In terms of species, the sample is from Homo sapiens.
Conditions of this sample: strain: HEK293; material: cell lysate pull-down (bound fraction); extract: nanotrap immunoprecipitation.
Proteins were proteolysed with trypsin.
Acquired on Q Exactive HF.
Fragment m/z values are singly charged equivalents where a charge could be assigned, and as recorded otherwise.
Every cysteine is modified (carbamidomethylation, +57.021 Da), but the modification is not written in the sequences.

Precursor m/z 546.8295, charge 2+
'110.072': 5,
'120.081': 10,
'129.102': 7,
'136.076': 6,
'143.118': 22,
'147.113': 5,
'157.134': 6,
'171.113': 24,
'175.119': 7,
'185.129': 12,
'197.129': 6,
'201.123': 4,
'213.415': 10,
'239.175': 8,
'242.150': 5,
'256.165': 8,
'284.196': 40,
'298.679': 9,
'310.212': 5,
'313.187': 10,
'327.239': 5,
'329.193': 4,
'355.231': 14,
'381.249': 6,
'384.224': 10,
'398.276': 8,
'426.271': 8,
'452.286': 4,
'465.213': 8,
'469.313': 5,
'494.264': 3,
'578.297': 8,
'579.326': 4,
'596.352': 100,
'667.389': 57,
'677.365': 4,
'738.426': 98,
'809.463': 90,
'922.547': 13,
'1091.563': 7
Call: GLLAAAPGLGPR
Confidence: 99%
Next best: -
Modified residues: none; Calculated mass: 1091.6451 Da; Explained intensity: 79%; Bond coverage: 7 of 11; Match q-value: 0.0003; Source protein: Uncharacterized protein CXorf38 (CXorf38, Q8TB03); Order not shown by the fragments: G1-L2, P7-L9, G10-P11
Identified fragments:
'110.072': 5 "none",
'120.081': 10 "none",
'129.102': 7 "none",
'136.076': 6 "none",
'143.118': 22 "a2",
'147.113': 5 "none",
'157.134': 6 "internal LA-CO",
'171.113': 24 "b2",
'175.119': 7 "y1",
'185.129': 12 "internal LA",
'197.129': 6 "none",
'201.123': 4 "none",
'213.415': 10 "none",
'239.175': 8 "none",
'242.150': 5 "none",
'256.165': 8 "internal LAA",
'284.196': 40 "b3",
'298.679': 9 "y6²⁺",
'310.212': 5 "none",
'313.187': 10 "none",
'327.239': 5 "a4",
'329.193': 4 "y3",
'355.231': 14 "b4",
'381.249': 6 "none",
'384.224': 10 "none",
'398.276': 8 "a5",
'426.271': 8 "b5",
'452.286': 4 "none",
'465.213': 8 "none",
'469.313': 5 "none",
'494.264': 3 "none",
'578.297': 8 "none",
'579.326': 4 "y6-NH3",
'596.352': 100 "y6",
'667.389': 57 "y7",
'677.365': 4 "none",
'738.426': 98 "y8",
'809.463': 90 "y9",
'922.547': 13 "y10",
'1091.563': 7 "none"